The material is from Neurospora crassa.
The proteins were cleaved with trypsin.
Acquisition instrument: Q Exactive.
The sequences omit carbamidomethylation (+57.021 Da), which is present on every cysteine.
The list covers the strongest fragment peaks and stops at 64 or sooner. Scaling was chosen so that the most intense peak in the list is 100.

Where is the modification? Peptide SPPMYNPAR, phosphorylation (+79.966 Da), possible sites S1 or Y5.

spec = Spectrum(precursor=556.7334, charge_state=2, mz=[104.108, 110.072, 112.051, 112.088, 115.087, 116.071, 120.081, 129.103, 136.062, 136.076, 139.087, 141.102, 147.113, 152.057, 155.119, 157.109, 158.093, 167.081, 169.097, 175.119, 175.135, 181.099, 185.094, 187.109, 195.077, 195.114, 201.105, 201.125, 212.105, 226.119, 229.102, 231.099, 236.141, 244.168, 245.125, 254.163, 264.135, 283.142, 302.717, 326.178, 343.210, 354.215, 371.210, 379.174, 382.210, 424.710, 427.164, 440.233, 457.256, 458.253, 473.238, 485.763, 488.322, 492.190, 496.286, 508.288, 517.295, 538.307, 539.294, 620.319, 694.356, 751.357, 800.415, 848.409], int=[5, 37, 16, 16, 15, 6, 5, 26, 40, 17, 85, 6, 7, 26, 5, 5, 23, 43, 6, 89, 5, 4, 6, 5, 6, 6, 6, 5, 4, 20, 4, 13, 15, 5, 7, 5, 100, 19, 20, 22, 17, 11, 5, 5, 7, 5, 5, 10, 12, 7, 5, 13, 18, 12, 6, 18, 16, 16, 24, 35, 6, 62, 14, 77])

Site: S1. Peptide: S[+79.9663]PPMYNPAR. The ion evidence from y5 at 620.319, y6 at 751.357 and y7 at 848.409 matches a modified S1 and not a modification on Y5.

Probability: 0.99
Peak annotations:
- imm. R-NH3, 112.088
- imm. Y, 136.076
- PA-CO internal, 141.102
- y1-H2O, 157.109
- y1-NH3, 158.093
- b2-H3PO4, 167.081
- PA internal, 169.097
- y1, 175.119
- PP internal, 195.114
- PM-CO internal, 201.105
- NP internal, 212.105
- PM internal, 229.102
- b3-H3PO4, 264.135
- NPA internal, 283.142
- y3-NH3, 326.178
- y3, 343.210
- y7++, 424.710
- y4-NH3, 440.233
- y4, 457.256
- y8++, 473.238
- y5, 620.319
- y6, 751.357
- y7, 848.409